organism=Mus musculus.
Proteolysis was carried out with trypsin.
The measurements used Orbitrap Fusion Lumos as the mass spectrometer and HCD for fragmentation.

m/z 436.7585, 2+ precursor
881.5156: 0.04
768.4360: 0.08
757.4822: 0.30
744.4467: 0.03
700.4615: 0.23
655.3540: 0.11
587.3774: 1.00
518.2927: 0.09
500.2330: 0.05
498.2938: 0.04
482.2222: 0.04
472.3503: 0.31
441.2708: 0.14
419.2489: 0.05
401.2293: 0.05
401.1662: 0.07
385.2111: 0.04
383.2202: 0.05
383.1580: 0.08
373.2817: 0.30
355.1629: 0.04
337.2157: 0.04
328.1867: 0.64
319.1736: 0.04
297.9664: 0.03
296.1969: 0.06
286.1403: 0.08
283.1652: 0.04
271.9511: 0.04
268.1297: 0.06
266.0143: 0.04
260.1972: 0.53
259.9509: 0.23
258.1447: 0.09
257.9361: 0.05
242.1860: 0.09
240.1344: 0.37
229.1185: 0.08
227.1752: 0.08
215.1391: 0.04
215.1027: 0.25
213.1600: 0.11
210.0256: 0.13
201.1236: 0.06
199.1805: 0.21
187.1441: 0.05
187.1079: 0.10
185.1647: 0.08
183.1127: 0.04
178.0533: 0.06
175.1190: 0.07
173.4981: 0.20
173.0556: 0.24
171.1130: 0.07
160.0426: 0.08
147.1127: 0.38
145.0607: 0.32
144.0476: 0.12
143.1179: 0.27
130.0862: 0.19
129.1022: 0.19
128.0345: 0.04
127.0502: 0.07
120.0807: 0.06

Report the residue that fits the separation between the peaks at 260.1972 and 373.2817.
The match is leucine or isoleucine (L/I): gap 113.0845, residue mass 113.0841.

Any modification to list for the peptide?
Modifications to report: none.

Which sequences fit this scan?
{"EGVVDILK": 0.98}

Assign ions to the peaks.
129.1022 = y1-H2O, 130.0862 = y1-NH3, 147.1127 = y1, 242.1860 = y2-H2O, 258.1447 = a3, 260.1972 = y2, 268.1297 = b3-H2O, 286.1403 = b3, 328.1867 = int. VDI, 373.2817 = y3, 385.2111 = b4, 441.2708 = int. VDIL, 482.2222 = b5-H2O, 500.2330 = b5, 587.3774 = y5

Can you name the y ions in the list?
y1, y2, y3 and y5.

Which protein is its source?
Tyrosine-protein phosphatase non-receptor type 5 (Ptpn5, P54830), residues 495 to 502.

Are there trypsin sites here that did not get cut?
Zero missed sites.

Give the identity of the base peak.
The annotation at m/z 587.3774 is y5, which stands for the last 5 residues (VDILK), charge 1+.